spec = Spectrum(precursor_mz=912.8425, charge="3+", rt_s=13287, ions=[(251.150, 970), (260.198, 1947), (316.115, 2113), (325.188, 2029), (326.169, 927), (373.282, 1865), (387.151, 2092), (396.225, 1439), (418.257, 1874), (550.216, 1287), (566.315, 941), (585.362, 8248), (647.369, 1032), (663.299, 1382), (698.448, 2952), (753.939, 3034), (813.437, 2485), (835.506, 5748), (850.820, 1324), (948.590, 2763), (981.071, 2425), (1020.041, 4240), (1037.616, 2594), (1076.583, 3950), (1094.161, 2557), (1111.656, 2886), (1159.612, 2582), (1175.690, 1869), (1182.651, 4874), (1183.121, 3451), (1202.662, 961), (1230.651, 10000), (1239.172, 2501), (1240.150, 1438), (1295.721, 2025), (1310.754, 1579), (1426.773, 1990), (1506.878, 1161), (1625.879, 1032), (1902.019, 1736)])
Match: ADEAYLIGRGLAPVQAYLHIPDIIK
Match confidence: 0.99
Also possible: none in contention
PTMs: none
Theoretical neutral mass: 2735.5010 Da
Error: +1.7 ppm
Backbone bonds with an ion: 16 of 24
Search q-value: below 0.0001
Neutral mass: 2735.506 Da
Residues whose order the peaks leave open: A1-D2, G8-L11, P13-V14, Q15-A16, P21-D22, I24-K25
Interpreted peaks:
  251.150 internal LH
  260.198 y2
  316.115 b3
  325.188 internal PVQ
  373.282 y3
  387.151 b4
  396.225 internal APVQ
  418.257 y7^2
  550.216 b5
  585.362 y5
  647.369 y11-NH3^2
  663.299 b6
  698.448 y6
  753.939 y13^2
  813.437 b16^2
  835.506 y7
  850.820 y23^3
  948.590 y8
  981.071 y18^2
  1020.041 b19^2
  1037.616 y19^2
  1076.583 b20^2
  1094.161 y20^2
  1111.656 y9
  1159.612 b11
  1175.690 y21^2
  1202.662 a12
  1230.651 b12
  1239.172 b23^2
  1310.754 y11
  1426.773 b14
  1506.878 y13
  1625.879 b16
  1902.019 b18

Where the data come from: Sample: Mus musculus. Conditions of this sample: material: primary hepatocytes; genotype: liver-specific Cluh knockout. Digestion: trypsin. Instrument: Q Exactive; fragmentation: HCD.